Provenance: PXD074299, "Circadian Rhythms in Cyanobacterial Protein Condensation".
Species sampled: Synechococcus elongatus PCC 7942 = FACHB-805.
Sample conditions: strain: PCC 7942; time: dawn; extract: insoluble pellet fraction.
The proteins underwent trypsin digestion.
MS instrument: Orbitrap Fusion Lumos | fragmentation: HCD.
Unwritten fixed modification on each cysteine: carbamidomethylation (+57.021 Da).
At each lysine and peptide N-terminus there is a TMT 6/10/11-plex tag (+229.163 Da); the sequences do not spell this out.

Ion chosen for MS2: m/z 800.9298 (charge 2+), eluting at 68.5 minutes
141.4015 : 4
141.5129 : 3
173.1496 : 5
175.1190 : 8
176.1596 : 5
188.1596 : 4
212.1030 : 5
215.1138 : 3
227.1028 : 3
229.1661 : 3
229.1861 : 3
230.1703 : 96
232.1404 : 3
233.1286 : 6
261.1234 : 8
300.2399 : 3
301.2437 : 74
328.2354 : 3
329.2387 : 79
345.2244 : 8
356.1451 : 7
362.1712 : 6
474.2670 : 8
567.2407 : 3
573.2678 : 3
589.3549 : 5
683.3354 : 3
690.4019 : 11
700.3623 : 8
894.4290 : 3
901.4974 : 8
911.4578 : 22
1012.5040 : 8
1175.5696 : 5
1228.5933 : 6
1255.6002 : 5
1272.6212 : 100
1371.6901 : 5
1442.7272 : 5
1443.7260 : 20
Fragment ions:
  1272.6212 y11
  230.1703 intact tag
  329.2387 b1
  301.2437 a1
  911.4578 y8
  690.4019 b4
  175.1190 y1
  700.3623 y6
  261.1234 int. PY
  345.2244 y3
  474.2670 y4
  901.4974 b6
  1012.5040 y9
  356.1451 int. PEE
  233.1286 int. PY-CO
  362.1712 int. PYT
  589.3549 b3
  1175.5696 y10
  212.1030 int. PN
  1255.6002 y11-NH3
  683.3354 y6-NH3
  573.2678 int. PYTPN
  215.1138 y2-NH3
  894.4290 y8-NH3
  227.1028 int. PE
  232.1404 y2
  567.2407 int. PNPEE
Suggested sequence: VPYTPNPEELGR
Estimated probability: 0.99
Mods: only the fixed ones | Calculated mass: 1599.8460 Da | Bonds covered: 9 of 11 | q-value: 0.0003 | Precursor neutral mass: 1599.845 Da